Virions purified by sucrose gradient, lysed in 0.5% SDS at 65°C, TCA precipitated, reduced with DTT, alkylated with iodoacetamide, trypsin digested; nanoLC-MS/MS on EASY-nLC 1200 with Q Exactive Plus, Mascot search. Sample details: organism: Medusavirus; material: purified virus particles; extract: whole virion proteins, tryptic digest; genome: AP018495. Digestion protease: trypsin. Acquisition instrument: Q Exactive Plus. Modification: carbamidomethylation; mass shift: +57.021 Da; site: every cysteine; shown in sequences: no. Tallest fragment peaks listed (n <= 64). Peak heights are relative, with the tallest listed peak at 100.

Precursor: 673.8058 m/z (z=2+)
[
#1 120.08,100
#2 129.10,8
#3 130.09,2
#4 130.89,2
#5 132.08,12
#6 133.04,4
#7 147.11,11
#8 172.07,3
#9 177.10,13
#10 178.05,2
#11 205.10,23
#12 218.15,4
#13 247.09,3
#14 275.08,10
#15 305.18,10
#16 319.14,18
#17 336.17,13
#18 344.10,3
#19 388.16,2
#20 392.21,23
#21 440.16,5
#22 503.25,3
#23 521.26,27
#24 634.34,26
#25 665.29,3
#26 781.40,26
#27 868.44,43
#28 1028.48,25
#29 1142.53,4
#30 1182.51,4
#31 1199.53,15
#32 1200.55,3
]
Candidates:
1. FGNCSFLESSAK | near certain
PTMs: only the fixed ones | Elemental formula: C58H87N15O20S | Monoisotopic mass: 1345.5973 Da | Mass error: -0.2 ppm | Explained intensity: 91% | Bond coverage: 11 of 11 | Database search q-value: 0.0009
Identified fragments: [(120.08, "immonium F"), (129.10, "y1-H2O"), (130.09, "y1-NH3"), (133.04, "immonium C(cam)"), (147.11, "y1"), (172.07, "int(GN)"), (177.10, "a2"), (205.10, "b2"), (218.15, "y2"), (247.09, "int(NC-CO)"), (275.08, "int(NC)"), (305.18, "y3"), (319.14, "b3"), (392.21, "y4"), (503.25, "y5-H2O"), (521.26, "y5"), (634.34, "y6"), (665.29, "precursor-NH3 2+"), (781.40, "y7"), (868.44, "y8"), (1028.48, "y9"), (1142.53, "y10"), (1182.51, "y11-NH3"), (1199.53, "y11")]